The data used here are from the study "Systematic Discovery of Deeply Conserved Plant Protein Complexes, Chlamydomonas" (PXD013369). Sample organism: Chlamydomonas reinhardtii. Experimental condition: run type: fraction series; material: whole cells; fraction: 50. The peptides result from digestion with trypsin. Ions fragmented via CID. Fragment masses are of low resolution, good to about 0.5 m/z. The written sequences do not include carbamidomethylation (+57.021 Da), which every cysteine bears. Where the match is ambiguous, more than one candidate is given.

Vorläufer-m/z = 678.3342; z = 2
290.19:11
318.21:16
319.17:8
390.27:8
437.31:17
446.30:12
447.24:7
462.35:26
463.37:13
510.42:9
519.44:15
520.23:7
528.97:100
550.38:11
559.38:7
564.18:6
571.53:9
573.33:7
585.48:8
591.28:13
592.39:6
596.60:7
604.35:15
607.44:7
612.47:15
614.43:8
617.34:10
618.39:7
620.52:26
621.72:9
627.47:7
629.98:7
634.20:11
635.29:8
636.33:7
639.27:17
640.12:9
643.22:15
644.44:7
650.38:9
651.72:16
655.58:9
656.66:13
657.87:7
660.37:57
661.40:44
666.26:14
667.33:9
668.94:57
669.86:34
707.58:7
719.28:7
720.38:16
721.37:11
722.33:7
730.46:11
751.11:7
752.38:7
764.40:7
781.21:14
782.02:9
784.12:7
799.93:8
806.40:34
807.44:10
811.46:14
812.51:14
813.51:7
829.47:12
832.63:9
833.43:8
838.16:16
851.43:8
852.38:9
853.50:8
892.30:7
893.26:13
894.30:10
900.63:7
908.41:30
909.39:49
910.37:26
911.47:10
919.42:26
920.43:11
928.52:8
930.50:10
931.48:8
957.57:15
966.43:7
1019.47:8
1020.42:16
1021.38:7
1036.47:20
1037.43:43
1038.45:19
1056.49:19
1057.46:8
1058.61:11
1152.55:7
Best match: WLHLSDVDGEGK
Certainty: 0.99
Mods: none; Chemical formula: C60H90N16O20; Theoretical neutral mass: 1354.6517 Da; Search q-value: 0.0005; Observed mass: 1354.654 Da; Residues the ladder does not order: G9-K12
Identified fragments:
m/z 390.27: y4
m/z 604.35: y6
m/z 719.28: y7
m/z 806.40: y8
m/z 919.42: y9
m/z 1056.49: y10
m/z 528.97: y10²⁺
m/z 585.48: y11²⁺
m/z 437.31: b3
m/z 550.38: b4
m/z 752.38: b6
m/z 851.43: b7
m/z 966.43: b8
m/z 668.94: prec-H2O²⁺
m/z 807.44: y8 iso1
m/z 920.43: y9 iso1
m/z 1057.46: y10 iso1